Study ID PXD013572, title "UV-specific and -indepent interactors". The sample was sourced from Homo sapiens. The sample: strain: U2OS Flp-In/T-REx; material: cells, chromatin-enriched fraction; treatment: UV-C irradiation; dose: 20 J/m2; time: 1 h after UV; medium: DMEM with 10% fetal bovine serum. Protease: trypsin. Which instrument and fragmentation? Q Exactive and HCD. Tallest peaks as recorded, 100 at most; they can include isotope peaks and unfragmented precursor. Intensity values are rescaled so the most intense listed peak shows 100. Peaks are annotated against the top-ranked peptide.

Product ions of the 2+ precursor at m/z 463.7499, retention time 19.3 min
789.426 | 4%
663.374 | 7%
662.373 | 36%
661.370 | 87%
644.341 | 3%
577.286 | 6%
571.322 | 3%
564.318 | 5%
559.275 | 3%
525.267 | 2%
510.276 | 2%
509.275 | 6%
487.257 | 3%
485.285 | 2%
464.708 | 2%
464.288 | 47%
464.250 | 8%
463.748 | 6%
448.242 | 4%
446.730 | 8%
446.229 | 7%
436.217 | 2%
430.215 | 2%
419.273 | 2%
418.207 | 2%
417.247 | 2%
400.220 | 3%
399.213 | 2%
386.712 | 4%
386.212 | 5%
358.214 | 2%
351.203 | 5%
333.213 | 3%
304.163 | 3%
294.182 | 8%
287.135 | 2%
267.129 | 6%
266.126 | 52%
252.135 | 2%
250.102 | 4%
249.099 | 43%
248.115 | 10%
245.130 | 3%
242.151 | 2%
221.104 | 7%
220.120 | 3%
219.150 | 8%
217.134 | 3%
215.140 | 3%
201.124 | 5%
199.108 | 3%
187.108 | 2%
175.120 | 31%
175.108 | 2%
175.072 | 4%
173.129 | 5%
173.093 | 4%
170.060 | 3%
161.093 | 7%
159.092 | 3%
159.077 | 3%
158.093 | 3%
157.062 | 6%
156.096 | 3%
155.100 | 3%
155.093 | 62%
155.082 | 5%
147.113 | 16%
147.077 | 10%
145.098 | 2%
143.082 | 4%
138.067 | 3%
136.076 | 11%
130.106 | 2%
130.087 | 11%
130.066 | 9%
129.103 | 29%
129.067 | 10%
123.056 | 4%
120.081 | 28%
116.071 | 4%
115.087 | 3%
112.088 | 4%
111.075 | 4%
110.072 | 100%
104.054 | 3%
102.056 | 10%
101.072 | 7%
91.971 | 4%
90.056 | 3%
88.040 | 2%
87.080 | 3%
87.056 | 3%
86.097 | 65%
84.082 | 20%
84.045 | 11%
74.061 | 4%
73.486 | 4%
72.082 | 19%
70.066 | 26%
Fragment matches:
- 175.120: y1 +R
- 304.163: y2 +E
- 417.247: y3 +L
- 564.318: y4 +F
- 661.370: y5 +P
- 789.426: y6 +Q
- 266.126: b2 +HQ
- 158.093: y1-17
- 287.135: y2-17
- 400.220: y3-17
- 644.341: y5-17
- 386.212: y6-18^2
- 248.115: b2-18
- 249.099: b2-17
- 463.748: precursor^2
- 217.134: internal PF-28
- 245.130: internal PF
- 358.214: internal PFL
- 487.257: internal PFLE
- 70.066: immonium P
- 84.045: immonium E-18
- 86.097: immonium L/I
- 101.072: immonium Q
- 102.056: immonium E
- 110.072: immonium H
- 112.088: immonium R-17
- 120.081: immonium F
- 111.075: immonium H 13C
- 250.102: b2-17 13C
- 267.129: b2 13C
- 386.712: y6-18^2 13C
- 662.373: y5 13C
- 663.374: y5 13C2
Ranking:
- HQPFLER (confidence 99%)
PTMs: none
Formula: C42H63N13O11
Bond coverage: 6 of 6
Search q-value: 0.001
Species: Homo sapiens
Observed mass: 925.485 Da
Cleavage: one end was not made by the enzyme
Residues whose order the peaks leave open: none